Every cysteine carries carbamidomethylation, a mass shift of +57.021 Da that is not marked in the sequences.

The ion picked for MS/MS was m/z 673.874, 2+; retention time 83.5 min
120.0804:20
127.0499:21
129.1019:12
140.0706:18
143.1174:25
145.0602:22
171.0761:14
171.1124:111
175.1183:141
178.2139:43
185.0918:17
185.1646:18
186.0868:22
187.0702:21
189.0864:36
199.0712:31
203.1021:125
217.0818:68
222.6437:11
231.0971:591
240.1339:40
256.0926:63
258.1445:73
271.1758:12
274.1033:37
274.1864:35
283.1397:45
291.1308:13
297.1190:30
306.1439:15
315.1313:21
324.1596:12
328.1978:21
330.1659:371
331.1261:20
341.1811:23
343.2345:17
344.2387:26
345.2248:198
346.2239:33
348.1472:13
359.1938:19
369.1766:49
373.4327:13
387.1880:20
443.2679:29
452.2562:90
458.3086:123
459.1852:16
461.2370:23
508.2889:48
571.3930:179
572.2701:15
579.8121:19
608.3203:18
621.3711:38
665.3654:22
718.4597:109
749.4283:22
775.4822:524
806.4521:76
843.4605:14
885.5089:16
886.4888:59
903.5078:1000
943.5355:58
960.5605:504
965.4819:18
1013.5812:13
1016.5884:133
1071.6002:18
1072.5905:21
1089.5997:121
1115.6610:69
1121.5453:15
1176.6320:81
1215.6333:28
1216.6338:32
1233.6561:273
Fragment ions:
mz,ion
175.1183,y1 +R
274.1864,y2 +V
345.2248,y3 +A
458.3086,y4 +I
571.3930,y5 +L
718.4597,y6 +F
775.4822,y7 +G
960.5605,y9 +GQ
1089.5997,y10 +E
1176.6320,y11 +S
1233.6561,y12 +G
171.1124,b2 +IG
258.1445,b3 +S
387.1880,b4 +E
572.2701,b6 +GQ
328.1978,y3-NH3
943.5355,y9-NH3
1071.6002,y10-H2O
579.8121,y11-H2O^2
1215.6333,y12-H2O
1216.6338,y12-NH3
608.3203,y12-H2O^2
240.1339,b3-H2O
369.1766,b4-H2O
143.1174,a2
359.1938,a4
665.3654,parent-NH3^2
127.0499,int(GS-H2O)
145.0602,int(GS)
186.0868,int(GQ)
187.0702,int(EG)
189.0864,int(SE-CO)
199.0712,int(SE-H2O)
217.0818,int(SE)
256.0926,int(GSE-H2O)
274.1033,int(GSE)
297.1190,int(EGQ-H2O)
315.1313,int(EGQ)
331.1261,int(GSEG)
120.0804,immonium F
Peptide call: IGSEGQGFLIAVR (confident)
Modified residues: none
Monoisotopic mass: 1345.7354 Da
Cleavages seen: 11 of 12
Species: Homo sapiens
Measured neutral mass: 1345.733 Da
Stretches of unproven order: G5-Q6
Likely also present: TEVLPGQLGYLR, charge 2, m/z 673.38; its peaks: b2 231.0971, b3 330.1659, y4 508.2889, y5 621.3711, y6 749.4283, y7 806.4521, y8 903.5078, y9 1016.5884, y10 1115.6610

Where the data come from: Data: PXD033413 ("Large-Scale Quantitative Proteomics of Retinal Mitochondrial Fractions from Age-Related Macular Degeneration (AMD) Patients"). This one is from Homo sapiens. Conditions of this sample: material: retinal pigment epithelium, organelle-enriched fraction; clinical group: early AMD (Minnesota Grading System stage 2). Cleaved with trypsin. The experiment used Orbitrap Fusion Lumos as its mass spectrometer.